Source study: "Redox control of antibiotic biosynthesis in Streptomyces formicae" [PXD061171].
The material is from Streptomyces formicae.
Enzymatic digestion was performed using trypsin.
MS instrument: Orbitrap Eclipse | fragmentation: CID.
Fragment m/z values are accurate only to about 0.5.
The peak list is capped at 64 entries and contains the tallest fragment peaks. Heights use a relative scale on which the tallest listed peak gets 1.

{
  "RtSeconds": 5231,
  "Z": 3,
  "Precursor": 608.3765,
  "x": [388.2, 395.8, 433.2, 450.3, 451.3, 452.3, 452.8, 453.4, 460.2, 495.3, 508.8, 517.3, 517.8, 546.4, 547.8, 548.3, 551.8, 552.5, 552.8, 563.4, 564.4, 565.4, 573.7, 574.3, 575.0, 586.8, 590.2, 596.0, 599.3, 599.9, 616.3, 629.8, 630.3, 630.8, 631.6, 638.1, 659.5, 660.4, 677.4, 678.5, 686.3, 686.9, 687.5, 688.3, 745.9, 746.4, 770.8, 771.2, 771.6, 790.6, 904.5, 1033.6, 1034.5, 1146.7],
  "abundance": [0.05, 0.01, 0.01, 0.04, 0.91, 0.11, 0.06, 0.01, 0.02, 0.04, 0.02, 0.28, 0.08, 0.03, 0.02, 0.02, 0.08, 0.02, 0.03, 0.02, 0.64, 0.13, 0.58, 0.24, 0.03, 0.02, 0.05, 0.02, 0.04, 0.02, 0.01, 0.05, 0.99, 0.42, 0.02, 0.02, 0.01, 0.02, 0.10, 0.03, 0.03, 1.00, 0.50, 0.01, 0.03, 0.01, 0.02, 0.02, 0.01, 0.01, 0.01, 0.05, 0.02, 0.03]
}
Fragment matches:
  451.3 y1
  452.3 y1 isotope
  452.8 b6^2
  517.3 b7^2
  546.4 y2-18
  564.4 y2
  565.4 y2 isotope
  573.7 b8^2
  590.2 b3
  630.3 b9^2
  677.4 y3
  678.5 y3 isotope
  686.9 b10^2
  904.5 b6
  1033.6 b7
  1034.5 b7 isotope
  1146.7 b8
Proposed peptide: (+304.21)-VDATNVELILK(+304.21)
How sure: firm
Alternative assignments: none
Modified residues: a TMTpro tag on the N-terminus and a TMTpro tag on K11 | Formula: C70[13C]14H145N15[15N]4O24 | Precursor error: +0.9 ppm | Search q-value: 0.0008 | Protein match: ABC-type dipeptide transport system, periplasmic component (KY5_2634, A0A291Q7R3) | Residues whose order the peaks leave open: V1-A3, T4-V6